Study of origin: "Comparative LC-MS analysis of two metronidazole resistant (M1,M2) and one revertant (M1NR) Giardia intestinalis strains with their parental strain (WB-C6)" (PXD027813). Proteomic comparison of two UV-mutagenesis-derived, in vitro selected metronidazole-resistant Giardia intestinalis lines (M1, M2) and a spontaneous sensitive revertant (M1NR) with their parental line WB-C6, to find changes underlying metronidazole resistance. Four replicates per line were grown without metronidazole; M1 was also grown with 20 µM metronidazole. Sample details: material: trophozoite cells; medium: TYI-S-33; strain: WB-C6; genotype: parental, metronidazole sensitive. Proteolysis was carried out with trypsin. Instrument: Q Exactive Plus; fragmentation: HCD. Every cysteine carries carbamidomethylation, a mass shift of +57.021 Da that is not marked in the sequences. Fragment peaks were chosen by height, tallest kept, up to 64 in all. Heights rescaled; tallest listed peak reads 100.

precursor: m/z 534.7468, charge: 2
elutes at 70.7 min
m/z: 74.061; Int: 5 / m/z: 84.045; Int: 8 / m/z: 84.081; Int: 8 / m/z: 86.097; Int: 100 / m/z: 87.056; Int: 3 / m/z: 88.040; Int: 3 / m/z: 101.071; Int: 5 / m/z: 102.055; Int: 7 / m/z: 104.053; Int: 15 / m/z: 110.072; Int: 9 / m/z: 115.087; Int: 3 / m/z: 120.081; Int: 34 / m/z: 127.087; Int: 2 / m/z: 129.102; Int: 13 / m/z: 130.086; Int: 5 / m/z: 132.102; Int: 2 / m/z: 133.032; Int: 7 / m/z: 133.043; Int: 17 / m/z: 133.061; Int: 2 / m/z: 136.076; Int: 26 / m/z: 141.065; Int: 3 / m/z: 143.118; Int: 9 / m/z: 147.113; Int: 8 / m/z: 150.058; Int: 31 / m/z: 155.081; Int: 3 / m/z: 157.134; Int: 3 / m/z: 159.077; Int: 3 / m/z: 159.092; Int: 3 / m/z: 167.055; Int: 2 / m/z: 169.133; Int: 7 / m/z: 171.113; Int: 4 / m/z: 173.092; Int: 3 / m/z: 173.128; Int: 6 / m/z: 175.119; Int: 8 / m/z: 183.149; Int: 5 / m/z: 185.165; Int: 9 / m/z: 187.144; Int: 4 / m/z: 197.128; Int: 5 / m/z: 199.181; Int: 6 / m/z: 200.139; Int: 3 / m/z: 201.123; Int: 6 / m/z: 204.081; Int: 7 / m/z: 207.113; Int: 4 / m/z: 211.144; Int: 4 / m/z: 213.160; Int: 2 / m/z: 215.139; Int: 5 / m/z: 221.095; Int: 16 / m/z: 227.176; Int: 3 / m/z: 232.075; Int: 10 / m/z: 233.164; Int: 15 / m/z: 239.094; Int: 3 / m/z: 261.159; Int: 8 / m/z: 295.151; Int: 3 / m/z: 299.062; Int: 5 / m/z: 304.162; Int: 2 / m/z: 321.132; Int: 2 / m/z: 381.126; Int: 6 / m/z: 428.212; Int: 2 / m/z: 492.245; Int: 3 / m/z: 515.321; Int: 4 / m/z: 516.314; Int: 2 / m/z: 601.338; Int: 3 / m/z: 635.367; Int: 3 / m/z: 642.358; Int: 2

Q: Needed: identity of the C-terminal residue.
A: That is methionine (M).

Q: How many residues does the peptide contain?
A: Peptide length = 10 residues.

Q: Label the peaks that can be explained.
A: y1 150.058, y2 221.095, y3 381.126, b2 261.159, b5 492.245, a2 233.164, GP-CO internal 127.087, GP internal 155.081, PV-CO internal 169.133, LS-CO internal 173.128, PV internal 197.128, LS internal 201.123, CA-CO internal 204.081, CA internal 232.075, imm L/I 86.097, imm M 104.053, imm F 120.081, imm C(cam) 133.043

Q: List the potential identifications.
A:
1. FLSSGPVCAM | near certain